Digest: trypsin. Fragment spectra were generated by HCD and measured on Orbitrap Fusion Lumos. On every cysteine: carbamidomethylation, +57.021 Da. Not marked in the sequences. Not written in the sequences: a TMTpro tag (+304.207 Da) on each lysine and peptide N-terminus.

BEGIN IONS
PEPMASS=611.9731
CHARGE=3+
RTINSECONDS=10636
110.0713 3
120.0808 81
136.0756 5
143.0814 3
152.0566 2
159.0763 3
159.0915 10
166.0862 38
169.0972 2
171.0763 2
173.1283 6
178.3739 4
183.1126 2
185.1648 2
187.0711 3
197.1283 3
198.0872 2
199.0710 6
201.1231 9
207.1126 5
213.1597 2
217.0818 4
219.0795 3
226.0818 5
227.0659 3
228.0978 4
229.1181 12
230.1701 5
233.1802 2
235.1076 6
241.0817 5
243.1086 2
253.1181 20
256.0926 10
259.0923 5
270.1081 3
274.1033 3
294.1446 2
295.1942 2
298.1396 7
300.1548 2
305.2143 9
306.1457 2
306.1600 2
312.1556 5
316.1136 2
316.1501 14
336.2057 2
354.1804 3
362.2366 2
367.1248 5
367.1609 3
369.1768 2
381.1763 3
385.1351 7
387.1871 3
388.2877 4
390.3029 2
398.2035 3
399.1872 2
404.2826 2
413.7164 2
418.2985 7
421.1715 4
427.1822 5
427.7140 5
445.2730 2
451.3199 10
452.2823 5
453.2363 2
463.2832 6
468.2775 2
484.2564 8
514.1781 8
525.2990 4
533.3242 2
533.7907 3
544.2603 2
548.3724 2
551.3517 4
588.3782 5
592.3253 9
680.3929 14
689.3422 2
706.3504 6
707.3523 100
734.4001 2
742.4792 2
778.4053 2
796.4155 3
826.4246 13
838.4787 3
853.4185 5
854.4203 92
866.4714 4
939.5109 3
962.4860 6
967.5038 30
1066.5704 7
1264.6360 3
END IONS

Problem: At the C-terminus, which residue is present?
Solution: Phenylalanine, written F.

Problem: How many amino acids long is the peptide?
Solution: It has 14 residues.

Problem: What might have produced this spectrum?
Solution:
- GTEDFIVESLDASF (confidence 0.99)

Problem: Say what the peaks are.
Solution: {"120.0808": "imm F", "159.0763": "int(AS)", "166.0862": "y1", "173.1283": "int(SL-CO)", "183.1126": "int(SL-H2O)", "185.1648": "int(IV-CO)", "187.0711": "int(DA)", "199.0710": "int(ES-H2O)", "201.1231": "int(SL)", "213.1597": "int(IV)", "217.0818": "int(ES)", "229.1181": "int(VE)", "235.1076": "y2-H2O", "253.1181": "y2", "256.0926": "int(DAS-H2O)", "274.1033": "int(DAS)", "298.1396": "int(VES-H2O)", "300.1548": "int(LDA)", "305.2143": "intact tag", "306.1457": "y3-H2O", "316.1501": "int(VES)", "362.2366": "b1", "387.1871": "int(SLDA)", "421.1715": "y4-H2O", "445.2730": "b2-H2O", "463.2832": "b2", "592.3253": "b3", "689.3422": "b4-H2O", "707.3523": "b4", "826.4246": "a5", "854.4203": "b5", "939.5109": "a6", "962.4860": "y9-H2O", "967.5038": "b6", "1066.5704": "b7", "1264.6360": "b9-H2O"}